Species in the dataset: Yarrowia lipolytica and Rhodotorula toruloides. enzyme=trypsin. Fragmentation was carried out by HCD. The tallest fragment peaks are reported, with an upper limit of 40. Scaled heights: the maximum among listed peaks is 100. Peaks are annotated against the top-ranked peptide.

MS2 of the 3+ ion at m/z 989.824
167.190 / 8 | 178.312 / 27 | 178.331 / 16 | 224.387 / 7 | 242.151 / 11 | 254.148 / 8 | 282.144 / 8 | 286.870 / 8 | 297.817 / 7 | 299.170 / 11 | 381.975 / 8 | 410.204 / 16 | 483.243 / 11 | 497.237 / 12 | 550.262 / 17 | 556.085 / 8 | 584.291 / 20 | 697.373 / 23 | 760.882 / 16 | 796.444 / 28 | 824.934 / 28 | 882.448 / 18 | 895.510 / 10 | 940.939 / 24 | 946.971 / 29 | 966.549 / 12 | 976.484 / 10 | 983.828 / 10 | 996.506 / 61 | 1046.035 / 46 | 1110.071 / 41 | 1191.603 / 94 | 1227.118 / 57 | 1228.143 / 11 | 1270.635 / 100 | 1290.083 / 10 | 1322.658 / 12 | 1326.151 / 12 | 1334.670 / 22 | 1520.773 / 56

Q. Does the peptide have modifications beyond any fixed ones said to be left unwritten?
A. Yes; N-ethylmaleimide on C18.

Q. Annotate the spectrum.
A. 483.243 = y4 | 584.291 = y5 | 697.373 = y6 | 796.444 = y7 | 895.510 = y8 | 966.549 = y9 | 1322.658 = y12 | 1520.773 = y14 | 760.882 = y14 2+ | 824.934 = y15 2+ | 882.448 = y16 2+ | 946.971 = y17 2+ | 996.506 = y18 2+ | 1046.035 = y19 2+ | 1110.071 = y20 2+ | 1191.603 = y21 2+ | 1227.118 = y22 2+ | 1270.635 = y23 2+ | 1334.670 = y24 2+ | 976.484 = b9 | 1326.151 = y24-NH3 2+ | 282.144 = b3-H2O | 410.204 = b4-H2O | 497.237 = b5-H2O | 983.828 = precursor-H2O 3+ | 242.151 = int(LQ) | 299.170 = int(GLQ)

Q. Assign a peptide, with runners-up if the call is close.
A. EGLQSAYQVVEDKPTGAC(+125.05)AVVITGHNR - 99%

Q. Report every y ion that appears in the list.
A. y4, y5, y6, y7, y8, y9, y12, y14, y15, y16, y17, y18, y19, y20, y21, y22, y23 and y24.

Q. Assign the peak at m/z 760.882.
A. The ion at m/z 760.882 is y14 2+, corresponding to the last 14 residues (PTGACAVVITGHNR), charge 2+.

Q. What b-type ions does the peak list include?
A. b9.

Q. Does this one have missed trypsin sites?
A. None present.